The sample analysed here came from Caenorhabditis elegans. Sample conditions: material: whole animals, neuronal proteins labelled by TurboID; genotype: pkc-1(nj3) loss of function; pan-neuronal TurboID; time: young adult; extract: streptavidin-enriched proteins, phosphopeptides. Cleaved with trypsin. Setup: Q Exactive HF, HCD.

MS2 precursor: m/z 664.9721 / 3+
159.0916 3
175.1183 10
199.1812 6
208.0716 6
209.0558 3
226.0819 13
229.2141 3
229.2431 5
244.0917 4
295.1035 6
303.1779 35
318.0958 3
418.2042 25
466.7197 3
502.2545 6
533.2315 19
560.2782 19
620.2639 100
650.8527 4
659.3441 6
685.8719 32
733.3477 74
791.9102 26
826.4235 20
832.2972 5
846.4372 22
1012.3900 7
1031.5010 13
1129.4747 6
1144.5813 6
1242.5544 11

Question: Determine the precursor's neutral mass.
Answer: Evaluating 3 × (m/z − 1.00728) gives 1991.894 Da.

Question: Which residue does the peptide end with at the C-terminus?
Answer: It is arginine (R).

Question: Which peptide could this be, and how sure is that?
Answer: ENS(+79.97)PDARPTVIISDDAGR
Probability: 0.99

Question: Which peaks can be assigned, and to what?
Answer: y1 = 175.1183, b2-H2O = 226.0819, b2 = 244.0917, y3 = 303.1779, int(SDD) = 318.0958, y4 = 418.2042, y5 = 533.2315, y6 = 620.2639, y13²⁺ = 685.8719, y7 = 733.3477, y15²⁺ = 791.9102, y16-H3PO4²⁺ = 826.4235, b7-H2O = 832.2972, y8 = 846.4372, b10-H2O = 1129.4747, b11-H2O = 1242.5544

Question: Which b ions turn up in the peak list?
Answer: b2.

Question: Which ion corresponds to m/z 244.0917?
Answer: m/z 244.0917 is b2: the first 2 residues (EN), charge 1+.